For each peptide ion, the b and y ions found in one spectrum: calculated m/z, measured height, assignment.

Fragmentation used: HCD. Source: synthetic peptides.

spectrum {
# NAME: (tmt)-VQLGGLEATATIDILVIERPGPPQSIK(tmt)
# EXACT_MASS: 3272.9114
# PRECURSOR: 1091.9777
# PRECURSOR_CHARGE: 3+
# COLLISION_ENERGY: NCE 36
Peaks
    (1891.121 | 0.08) y15
    (1776.094 | 0.10) y14
    (1663.010 | 0.12) y13
    (1549.926 | 0.27) y12
    (1498.831 | 0.40) b13
    (1473.347 | 0.23) y26++
    (1450.858 | 0.35) y11
    (1449.829 | 0.17) b26++
    (1409.318 | 0.25) y25++
    (1393.287 | 0.10) b25++
    (1352.776 | 0.56) y24++
    (1337.774 | 0.19) y10
    (1324.265 | 0.12) y23++
    (1270.720 | 0.23) b11
    (1239.213 | 0.23) y21++
    (1208.731 | 0.19) y9
    (1188.689 | 0.10) b21++
    (1174.691 | 0.31) y20++
    (1169.673 | 0.19) b10
    (1139.173 | 0.17) y19++
    (1111.651 | 0.42) b19++
    (1098.636 | 0.21) b9
    (1088.649 | 0.19) y18++
    (1053.130 | 0.19) y17++
    (1052.630 | 0.90) y8
    (1002.606 | 0.12) y16++
    (997.588 | 0.44) b8
    (955.577 | 0.08) y7
    (946.064 | 0.10) y15++
    (926.551 | 0.40) b7
    (898.556 | 0.33) y6
    (888.551 | 1.00) y14++
    (832.009 | 0.17) y13++
    (797.508 | 0.29) b6
    (775.467 | 0.19) y12++
    (725.933 | 0.06) y11++
    (684.424 | 0.27) b5
    (669.391 | 0.12) y10++
    (627.403 | 0.23) b4
    (604.869 | 0.33) y9++
    (570.381 | 0.46) b3
    (526.819 | 0.17) y8++
    (489.360 | 0.31) y2
    (457.297 | 0.69) b2
    (449.782 | 0.10) y6++
    (376.276 | 0.81) y1
    (329.239 | 0.62) b1
}

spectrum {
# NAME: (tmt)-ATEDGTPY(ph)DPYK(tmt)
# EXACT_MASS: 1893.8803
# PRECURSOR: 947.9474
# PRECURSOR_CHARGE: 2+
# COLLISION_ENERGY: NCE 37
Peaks
    (1519.619 | 0.01) b11
    (1364.597 | 0.01) y9
    (1259.503 | 0.10) b9
    (1249.570 | 0.04) y8
    (1091.501 | 0.10) y6
    (804.394 | 0.17) b6
    (751.419 | 0.04) y4
    (703.346 | 0.09) b5
    (646.325 | 0.39) b4
    (636.392 | 1.00) y3
    (546.254 | 0.02) y6++
    (539.339 | 0.05) y2
    (531.298 | 0.09) b3
    (402.255 | 0.08) b2
    (376.276 | 0.30) y1
    (301.207 | 0.14) b1
}

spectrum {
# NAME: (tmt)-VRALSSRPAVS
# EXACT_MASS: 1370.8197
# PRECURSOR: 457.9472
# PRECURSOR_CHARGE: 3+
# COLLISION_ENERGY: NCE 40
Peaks
    (887.495 | 0.25) y9
    (843.525 | 0.10) b6
    (816.457 | 0.20) y8
    (703.373 | 0.65) y7
    (616.341 | 0.35) y6
    (584.362 | 0.15) b9++
    (548.843 | 0.10) b8++
    (529.309 | 0.15) y5
    (422.266 | 0.45) b6++
    (378.750 | 0.40) b5++
    (373.208 | 0.25) y4
    (335.234 | 0.15) b4++
    (329.239 | 0.50) b1
    (278.692 | 0.15) b3++
    (243.174 | 1.00) b2++
    (205.118 | 0.25) y2
    (106.050 | 0.55) y1
}

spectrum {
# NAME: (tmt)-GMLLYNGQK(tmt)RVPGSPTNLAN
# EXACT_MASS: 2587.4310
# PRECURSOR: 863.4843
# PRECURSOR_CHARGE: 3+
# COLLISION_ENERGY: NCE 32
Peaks
    (1228.696 | 0.06) b19++
    (1193.177 | 0.12) b18++
    (1151.631 | 0.12) y19++
    (1136.635 | 0.69) b17++
    (1106.587 | 0.06) b8
    (1086.110 | 0.06) y18++
    (1079.614 | 0.19) b16++
    (1029.568 | 0.06) y17++
    (980.564 | 0.44) b14++
    (937.048 | 0.12) b13++
    (921.507 | 0.12) b6
    (891.495 | 0.12) y15++
    (870.432 | 0.37) y9
    (860.011 | 0.56) b11++
    (834.473 | 0.19) y14++
    (810.476 | 1.00) b10++
    (807.464 | 0.25) b5
    (732.426 | 0.19) b9++
    (644.400 | 0.44) b4
    (629.325 | 0.25) y6
    (531.316 | 0.31) b3
    (418.232 | 0.25) b2
    (287.192 | 0.25) b1
    (204.098 | 0.44) y2
    (133.061 | 0.56) y1
}